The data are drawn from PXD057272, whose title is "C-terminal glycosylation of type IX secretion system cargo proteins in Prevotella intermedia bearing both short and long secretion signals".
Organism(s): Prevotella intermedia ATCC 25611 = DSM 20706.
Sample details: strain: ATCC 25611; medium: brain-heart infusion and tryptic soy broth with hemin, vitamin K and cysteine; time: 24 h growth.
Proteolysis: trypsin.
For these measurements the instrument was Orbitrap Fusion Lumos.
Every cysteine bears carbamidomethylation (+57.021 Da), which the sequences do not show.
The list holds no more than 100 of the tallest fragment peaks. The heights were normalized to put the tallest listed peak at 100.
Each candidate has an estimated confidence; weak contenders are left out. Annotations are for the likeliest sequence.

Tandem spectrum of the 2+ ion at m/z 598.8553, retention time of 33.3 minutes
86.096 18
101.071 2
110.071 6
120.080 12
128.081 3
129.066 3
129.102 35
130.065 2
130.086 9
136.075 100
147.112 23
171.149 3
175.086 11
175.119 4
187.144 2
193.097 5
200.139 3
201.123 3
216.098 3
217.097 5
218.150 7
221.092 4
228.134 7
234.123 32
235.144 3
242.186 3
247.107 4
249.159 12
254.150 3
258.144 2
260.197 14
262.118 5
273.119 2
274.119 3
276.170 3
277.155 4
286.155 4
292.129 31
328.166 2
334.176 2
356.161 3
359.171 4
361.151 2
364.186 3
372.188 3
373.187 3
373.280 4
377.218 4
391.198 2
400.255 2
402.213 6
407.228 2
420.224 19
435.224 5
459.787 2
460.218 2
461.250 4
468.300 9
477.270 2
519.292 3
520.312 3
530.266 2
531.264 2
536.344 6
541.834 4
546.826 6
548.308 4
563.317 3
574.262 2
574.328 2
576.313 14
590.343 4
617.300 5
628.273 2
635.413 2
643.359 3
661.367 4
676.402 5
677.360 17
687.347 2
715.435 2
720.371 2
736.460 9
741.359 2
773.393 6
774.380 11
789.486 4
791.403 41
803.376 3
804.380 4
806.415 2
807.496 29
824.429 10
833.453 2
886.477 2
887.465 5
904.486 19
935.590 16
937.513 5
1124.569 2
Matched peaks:
136.075,Imm-Y
129.102,y1-H2O
234.123,a2
807.496,y7
147.112,y1
86.096,Imm-L/I
935.590,y8
260.197,y2
249.159,internal YI-CO
120.080,Imm-F
824.429,b7
130.086,y1-NH3
468.300,y8++
736.460,y6
536.344,y4
435.224,internal ATVY
262.118,b2
937.513,b8
277.155,internal YI
541.834,y9++
373.280,y3
661.367,b6
590.343,p-NH3++
789.486,y7-H2O
461.250,b4
373.187,b3-NH3
276.170,internal FK
200.139,internal KA
364.186,internal TVY
242.186,y2-H2O
643.359,b6-H2O
201.123,internal TV
635.413,y5
806.415,b7-H2O
477.270,internal TVYI
459.787,y8-NH3++
400.255,internal KATV
Peptide call: NFKATVYILK
Est. probability: 99%
Other possibilities: none found
Calculated mass: 1195.6965 Da
Error: -0.4 ppm
Matched intensity: 55%
Bonds covered: 9 of 9
From protein: Elongation factor Tu (tuf, A0A2G9IHV0)
Protein positions: 305-314
Organism: Prevotella intermedia
Observed mass: 1195.696 Da
Stretches of unproven order: none
Probably mixed in: GGLYWSPSGNR, charge 2, m/z 597.29; its peaks: y1 175.119, b3 228.134, b4 391.198, y5 530.266, y6 617.300, y7 803.376